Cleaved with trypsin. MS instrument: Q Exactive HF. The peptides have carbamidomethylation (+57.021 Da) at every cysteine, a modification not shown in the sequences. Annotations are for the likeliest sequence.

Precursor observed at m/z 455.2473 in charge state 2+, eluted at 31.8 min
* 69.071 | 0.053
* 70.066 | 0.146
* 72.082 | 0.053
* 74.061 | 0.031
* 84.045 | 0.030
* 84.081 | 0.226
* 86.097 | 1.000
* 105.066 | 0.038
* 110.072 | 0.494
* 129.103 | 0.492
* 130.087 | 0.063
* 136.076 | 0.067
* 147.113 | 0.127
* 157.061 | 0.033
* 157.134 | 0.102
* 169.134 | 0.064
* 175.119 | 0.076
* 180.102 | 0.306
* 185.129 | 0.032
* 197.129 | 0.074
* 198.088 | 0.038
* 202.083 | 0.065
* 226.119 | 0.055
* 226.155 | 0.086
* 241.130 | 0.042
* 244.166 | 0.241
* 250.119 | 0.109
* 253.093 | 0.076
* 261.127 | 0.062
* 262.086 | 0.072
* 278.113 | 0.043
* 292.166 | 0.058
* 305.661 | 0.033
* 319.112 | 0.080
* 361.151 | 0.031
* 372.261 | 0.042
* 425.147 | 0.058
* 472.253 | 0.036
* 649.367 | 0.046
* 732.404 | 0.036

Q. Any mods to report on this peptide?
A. Yes, modified as follows: oxidation on M2.

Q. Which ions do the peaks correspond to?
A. Imm-P 70.066 | Imm-K-NH3 84.081 | Imm-L/I 86.097 | y1-H2O 129.103 | y1-NH3 130.087 | Imm-Y 136.076 | y1 147.113 | b2-CH4SO 197.129 | y2-H2O 226.155 | y2 244.166 | b2 261.127 | y3 372.261 | internal-M(ox)NY 425.147 | y5 649.367 | y6-CH4SO 732.404

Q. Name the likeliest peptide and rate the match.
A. IM(ox)NYKPK
Estimated confidence: 0.98
Not ruled out: none found

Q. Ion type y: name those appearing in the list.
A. y1, y2, y3 and y5.

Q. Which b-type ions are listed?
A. b2.

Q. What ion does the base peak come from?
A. m/z 86.097 corresponds to Imm-L/I, i.e. the immonium ion of leucine or isoleucine.

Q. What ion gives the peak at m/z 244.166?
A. The ion observed at m/z 244.166 is y2. It represents the last 2 residues (PK), charge 1+.